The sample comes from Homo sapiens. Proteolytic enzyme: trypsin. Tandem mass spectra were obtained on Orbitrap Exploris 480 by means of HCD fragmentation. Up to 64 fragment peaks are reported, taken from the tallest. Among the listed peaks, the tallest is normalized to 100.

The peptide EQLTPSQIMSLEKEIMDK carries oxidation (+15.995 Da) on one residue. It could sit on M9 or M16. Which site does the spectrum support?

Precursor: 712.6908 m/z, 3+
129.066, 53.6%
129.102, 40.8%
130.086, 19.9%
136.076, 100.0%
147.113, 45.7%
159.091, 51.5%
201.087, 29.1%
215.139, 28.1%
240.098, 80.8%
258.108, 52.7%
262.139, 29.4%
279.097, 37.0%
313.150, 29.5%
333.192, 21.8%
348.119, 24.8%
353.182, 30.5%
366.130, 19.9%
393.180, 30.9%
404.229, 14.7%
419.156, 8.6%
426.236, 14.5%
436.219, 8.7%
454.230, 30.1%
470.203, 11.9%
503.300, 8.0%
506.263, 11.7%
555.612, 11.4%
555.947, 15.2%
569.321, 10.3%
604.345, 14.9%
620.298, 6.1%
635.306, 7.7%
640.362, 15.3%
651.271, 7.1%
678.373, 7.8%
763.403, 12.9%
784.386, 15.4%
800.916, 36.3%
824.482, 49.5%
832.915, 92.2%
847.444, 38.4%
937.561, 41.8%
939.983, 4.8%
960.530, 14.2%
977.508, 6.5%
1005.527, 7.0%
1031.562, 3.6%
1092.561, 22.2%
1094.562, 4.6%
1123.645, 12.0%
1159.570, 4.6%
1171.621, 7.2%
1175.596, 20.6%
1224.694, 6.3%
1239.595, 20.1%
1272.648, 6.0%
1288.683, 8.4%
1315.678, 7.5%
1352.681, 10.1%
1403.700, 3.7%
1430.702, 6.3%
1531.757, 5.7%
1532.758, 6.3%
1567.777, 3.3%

The ions y(3) at 393.180, y(6) at 763.403 and y(9) at 1092.561 fit M9 and not M16. Site: M9. Peptide: EQLTPSQIM(+15.99)SLEKEIMDK.

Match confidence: very strong
Identified fragments:
129.102: y(1)-18
130.086: y(1)-17
147.113: y(1)
240.098: b(2)-18
258.108: b(2)
262.139: y(2)
313.150: internal PSQ
353.182: b(3)-18
393.180: y(3)
426.236: internal PSQI
454.230: b(4)-18
506.263: y(4)
620.298: y(10)^2
635.306: y(5)
763.403: y(6)
784.386: b(7)
800.916: y(14)-64^2
832.915: y(14)^2
939.983: y(16)^2
1005.527: y(8)
1092.561: y(9)
1175.596: y(10)-64
1239.595: y(10)
1288.683: y(11)-64
1352.681: y(11)
1567.777: y(13)